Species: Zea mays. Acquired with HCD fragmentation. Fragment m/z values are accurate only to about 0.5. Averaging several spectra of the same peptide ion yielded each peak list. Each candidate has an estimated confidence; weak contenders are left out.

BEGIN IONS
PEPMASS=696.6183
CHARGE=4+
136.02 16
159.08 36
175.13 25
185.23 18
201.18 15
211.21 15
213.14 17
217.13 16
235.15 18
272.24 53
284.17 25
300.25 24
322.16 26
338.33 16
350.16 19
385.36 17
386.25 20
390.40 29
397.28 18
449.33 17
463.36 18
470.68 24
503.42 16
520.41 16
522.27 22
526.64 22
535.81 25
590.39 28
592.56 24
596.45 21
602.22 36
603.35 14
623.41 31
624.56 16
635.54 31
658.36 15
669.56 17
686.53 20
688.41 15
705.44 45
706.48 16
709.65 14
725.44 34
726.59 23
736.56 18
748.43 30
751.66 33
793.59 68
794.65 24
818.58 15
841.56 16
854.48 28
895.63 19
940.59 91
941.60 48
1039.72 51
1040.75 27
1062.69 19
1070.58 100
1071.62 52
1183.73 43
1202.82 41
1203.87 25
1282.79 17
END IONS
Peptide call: NDRPLEETDIVLWYVFGLTHIPR
Estimated probability: 99%
Not ruled out: -
Formula: C129H195N33O36
Order not fixed by the main ion series: N1-R3, P4-L5, T8-D9, L12-W13
Fragment annotation:
y1: 175.13
y2: 272.24
y3: 385.36
y4: 522.27
y5: 623.41
y6: 736.56
y7: 793.59
y7^2+: 397.28
y8: 940.59
y9: 1039.72
y9^2+: 520.41
y10: 1202.82
y10^2+: 602.22
y12^2+: 751.66
b3: 386.25
b5: 596.45
b6: 725.44
b7: 854.48
b9: 1070.58
b9^2+: 535.81
b10: 1183.73
b10^2+: 592.56
b11: 1282.79
b2-17: 213.14
immonium Y: 136.02
immonium W: 159.08
y5 iso1: 624.56
y7 iso1: 794.65
y8 iso1: 941.60
y9 iso1: 1040.75
b9 iso1: 1071.62
y10 iso1: 1203.87